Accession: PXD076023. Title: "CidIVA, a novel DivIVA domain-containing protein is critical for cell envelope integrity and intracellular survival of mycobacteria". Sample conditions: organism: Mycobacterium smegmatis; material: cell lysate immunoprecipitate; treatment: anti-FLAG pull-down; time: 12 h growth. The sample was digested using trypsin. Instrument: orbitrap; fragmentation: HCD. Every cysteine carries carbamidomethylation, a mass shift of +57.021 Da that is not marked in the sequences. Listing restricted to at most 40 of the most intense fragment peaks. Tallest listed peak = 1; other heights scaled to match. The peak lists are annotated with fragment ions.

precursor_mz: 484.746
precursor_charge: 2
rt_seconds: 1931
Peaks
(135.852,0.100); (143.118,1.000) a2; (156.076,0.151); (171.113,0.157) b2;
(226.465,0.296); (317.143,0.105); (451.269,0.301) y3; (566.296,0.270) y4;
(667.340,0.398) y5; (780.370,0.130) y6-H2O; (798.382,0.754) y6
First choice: GIMTDLYR [99%]
Chemical formula: C42H69N11O13S | Calculated monoisotopic mass: 967.4797 Da | Observed mass: 967.477 Da